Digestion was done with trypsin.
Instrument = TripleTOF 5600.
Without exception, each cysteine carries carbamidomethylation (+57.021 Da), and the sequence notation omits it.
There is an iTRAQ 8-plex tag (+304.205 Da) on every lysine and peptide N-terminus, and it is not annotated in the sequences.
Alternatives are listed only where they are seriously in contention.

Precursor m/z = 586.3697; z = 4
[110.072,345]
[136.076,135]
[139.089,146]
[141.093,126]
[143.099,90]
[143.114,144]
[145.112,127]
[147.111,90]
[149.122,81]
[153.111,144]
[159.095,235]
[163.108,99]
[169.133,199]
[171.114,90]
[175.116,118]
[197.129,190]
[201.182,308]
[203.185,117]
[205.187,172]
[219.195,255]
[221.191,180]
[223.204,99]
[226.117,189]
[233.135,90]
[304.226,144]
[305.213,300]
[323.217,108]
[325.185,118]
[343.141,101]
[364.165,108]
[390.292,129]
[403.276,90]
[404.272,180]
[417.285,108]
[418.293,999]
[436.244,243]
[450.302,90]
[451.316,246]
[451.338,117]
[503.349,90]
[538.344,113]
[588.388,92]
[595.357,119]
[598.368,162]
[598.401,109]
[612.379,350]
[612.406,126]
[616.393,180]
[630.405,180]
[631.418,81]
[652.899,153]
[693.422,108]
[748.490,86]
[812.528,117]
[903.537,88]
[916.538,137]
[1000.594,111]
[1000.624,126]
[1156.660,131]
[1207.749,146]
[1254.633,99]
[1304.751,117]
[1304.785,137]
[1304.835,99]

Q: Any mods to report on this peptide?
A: Negative.

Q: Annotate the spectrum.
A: [(175.116, "y1 +R"), (612.379, "y5"), (1207.749, "y7 +YK"), (1304.785, "y8 +P"), (652.899, "y8^2"), (418.293, "b1 +L"), (616.393, "b3 +PT"), (812.528, "b5 +PV"), (595.357, "y5-NH3"), (390.292, "a1"), (588.388, "a3"), (325.185, "internal PQV"), (693.422, "internal PYK"), (136.076, "imm(Y)"), (305.213, "intact tag")]

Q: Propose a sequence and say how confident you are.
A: LPTPVLLPYKPQVIR
Estimated probability: 99%

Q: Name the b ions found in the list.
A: b1, b3 and b5.

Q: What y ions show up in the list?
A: y1, y5, y7 and y8.

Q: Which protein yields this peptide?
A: MMS19 nucleotide excision repair protein (MMS19, A0ABI7Y4T0), residues 984 to 998.